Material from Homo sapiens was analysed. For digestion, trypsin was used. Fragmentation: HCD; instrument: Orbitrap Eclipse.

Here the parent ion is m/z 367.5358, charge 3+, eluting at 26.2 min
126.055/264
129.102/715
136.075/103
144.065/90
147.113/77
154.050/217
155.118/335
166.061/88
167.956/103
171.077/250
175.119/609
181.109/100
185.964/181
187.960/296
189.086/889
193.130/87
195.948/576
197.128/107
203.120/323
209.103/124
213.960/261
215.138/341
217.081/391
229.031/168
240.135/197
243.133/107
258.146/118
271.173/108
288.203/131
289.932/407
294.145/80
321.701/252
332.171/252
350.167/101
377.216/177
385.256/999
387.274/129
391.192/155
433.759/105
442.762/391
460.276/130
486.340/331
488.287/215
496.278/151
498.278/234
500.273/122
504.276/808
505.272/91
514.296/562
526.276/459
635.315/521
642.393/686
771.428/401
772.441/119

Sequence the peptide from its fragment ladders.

A neutral mass of 1099.586 Da follows from the precursor at m/z 367.5358 with charge 3+.

The y ions, taken from the C-terminus, build up from water plus a proton (19.018):
y1 175.119: +156.101 = R
y2 288.203: +113.084 = L/I
y3 385.256: +97.053 = P
y4 514.296: +129.040 = E
y5 642.393: +128.097 = K
y6 771.428: +129.035 = E
Remaining mass between the last y ion and MH+: 329.16 = a gap that this step does not resolve

The steps fix [329.16 Da]EKEPLR, where a mass stands for residues that they leave open. I and L are not distinguished.

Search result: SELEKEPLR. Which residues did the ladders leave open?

329.16 = SEL (calculated 329.159)
The peptide's calculated mass is 1099.587 Da.

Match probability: 0.99
Peak annotations: y1+ = 175.119, y2+ = 288.203, y3+ = 385.256, y3++ = 193.130, y4+ = 514.296, y5+ = 642.393, y5++ = 321.701, y6+ = 771.428, y7++ = 442.762, b2+ = 217.081, y2-NH3+ = 271.173, y6-H2O++ = 377.216, y7-H2O++ = 433.759, y8-H2O++ = 498.278, b6-NH3++ = 350.167, a2+ = 189.086, internal EL-CO = 215.138, internal EK-H2O = 240.135, internal EL = 243.133, internal EK = 258.146, internal ELEK = 500.273